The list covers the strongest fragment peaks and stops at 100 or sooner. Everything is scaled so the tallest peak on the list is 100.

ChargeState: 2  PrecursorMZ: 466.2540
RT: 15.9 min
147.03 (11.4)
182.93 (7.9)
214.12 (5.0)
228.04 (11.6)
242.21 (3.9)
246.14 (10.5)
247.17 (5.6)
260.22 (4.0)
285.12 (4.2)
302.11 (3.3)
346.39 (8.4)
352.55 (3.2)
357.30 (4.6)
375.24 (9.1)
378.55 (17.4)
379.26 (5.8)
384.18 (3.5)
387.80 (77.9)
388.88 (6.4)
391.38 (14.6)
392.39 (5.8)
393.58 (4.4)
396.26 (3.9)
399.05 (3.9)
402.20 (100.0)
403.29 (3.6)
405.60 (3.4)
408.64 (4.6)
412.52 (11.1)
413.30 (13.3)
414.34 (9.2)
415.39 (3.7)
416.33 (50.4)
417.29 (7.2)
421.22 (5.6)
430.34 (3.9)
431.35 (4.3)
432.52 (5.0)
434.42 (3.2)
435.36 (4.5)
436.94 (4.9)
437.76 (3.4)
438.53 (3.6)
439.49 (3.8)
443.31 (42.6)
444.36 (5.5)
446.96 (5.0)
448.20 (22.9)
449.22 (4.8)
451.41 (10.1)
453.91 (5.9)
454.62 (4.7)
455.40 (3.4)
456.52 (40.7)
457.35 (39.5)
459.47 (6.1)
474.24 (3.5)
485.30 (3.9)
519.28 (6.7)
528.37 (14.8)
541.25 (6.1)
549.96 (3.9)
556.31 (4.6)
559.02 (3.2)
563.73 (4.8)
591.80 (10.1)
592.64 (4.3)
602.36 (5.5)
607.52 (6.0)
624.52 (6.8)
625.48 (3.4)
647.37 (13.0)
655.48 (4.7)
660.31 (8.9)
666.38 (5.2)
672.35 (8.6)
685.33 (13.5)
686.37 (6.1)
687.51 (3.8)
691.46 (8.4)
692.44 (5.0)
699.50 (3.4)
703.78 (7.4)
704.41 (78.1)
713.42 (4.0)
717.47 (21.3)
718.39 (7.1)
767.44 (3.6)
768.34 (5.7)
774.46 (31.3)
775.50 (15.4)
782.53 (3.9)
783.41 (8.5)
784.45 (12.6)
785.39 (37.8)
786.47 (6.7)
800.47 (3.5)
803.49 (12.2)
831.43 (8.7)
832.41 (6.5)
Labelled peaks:
m/z 147.03: y1
m/z 228.04: b3
m/z 242.21: y2-H2O
m/z 260.22: y2
m/z 285.12: b4
m/z 391.38: y3
m/z 396.26: b5-NH3
m/z 402.20: y7²⁺
m/z 413.30: b5
m/z 519.28: y4
m/z 541.25: b6
m/z 647.37: y5
m/z 672.35: b7
m/z 704.41: y6
m/z 767.44: b8-H2O
m/z 785.39: b8
m/z 803.49: y7
Suggested sequence: GAVGQQMLK
How sure: confident
Elemental formula: C39H70N12O12S
Precursor error: -2.4 ppm
Bonds covered: 7 of 8
Taxon: Bacillus subtilis
Precursor neutral mass: 930.493 Da
Cleavage: one end was not made by the enzyme
Residues whose order the peaks leave open: G1-A2

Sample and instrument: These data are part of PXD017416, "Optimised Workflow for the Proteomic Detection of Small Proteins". The sample was sourced from Bacillus subtilis subsp. subtilis str. 168. Conditions of this sample: strain: 168 trp+; material: cells (intracellular proteins); extract: Lys-C digest; method: LTQ Orbitrap Elite, CID. Which fragmentation method? CID. MS2 resolution: low (0.5 m/z tolerance).